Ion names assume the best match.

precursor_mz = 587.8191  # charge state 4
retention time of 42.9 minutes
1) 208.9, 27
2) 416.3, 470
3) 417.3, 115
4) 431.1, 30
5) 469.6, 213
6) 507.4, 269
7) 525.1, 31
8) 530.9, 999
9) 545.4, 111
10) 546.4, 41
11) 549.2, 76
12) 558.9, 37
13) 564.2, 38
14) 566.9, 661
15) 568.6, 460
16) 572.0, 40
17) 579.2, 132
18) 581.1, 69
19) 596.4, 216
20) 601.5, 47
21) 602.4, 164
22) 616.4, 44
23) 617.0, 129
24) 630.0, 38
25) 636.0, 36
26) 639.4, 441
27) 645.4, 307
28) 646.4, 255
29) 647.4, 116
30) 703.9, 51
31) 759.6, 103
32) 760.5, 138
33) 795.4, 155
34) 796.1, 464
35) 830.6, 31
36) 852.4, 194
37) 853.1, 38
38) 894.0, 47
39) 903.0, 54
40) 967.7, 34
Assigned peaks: y4 = 416.3 | y4(2+) = 208.9 | y5 = 545.4 | y7 = 759.6 | y8 = 830.6 | y15(3+) = 558.9 | b11(3+) = 469.6 | b12(3+) = 507.4 | b13(2+) = 795.4 | b13(3+) = 530.9 | b14(2+) = 852.4 | b14(3+) = 568.6 | b15(3+) = 602.4 | b16(3+) = 645.4 | y4 13C = 417.3 | y5 13C = 546.4
Putative peptide: [TMT6plex]-VTSTGPHRPQDLALTEPSGR (confidence 90%)
Chemical formula: C97[13C]4H167N30[15N]O33
Explained intensity: 53%
From protein: Inositol-trisphosphate 3-kinase B (ITPKB, P27987)
Protein's organism: Homo sapiens
Neutral mass: 2347.247 Da
Order not fixed by the main ion series: V1-G5, P6-D11, P17-R20

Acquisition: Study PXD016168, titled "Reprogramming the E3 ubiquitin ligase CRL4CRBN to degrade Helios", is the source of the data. Sample from Homo sapiens. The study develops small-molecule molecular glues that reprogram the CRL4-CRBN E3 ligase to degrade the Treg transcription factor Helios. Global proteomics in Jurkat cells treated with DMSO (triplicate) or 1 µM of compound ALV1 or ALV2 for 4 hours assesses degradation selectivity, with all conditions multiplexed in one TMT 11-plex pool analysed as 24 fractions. Recorded for this sample: run type: fraction series; strain: Jurkat; material: cells; health: T-cell acute lymphoblastic leukemia cell line; time: 4 hours; tmt channels: vehicle (DMSO) x3, ALV1 1 µM, ALV2 1 µM; fraction: 20. The digesting enzyme was trypsin. The spectra come from Orbitrap Fusion Lumos, and fragmentation was by CID. Low-resolution MS/MS; allow 0.5 m/z on fragment masses.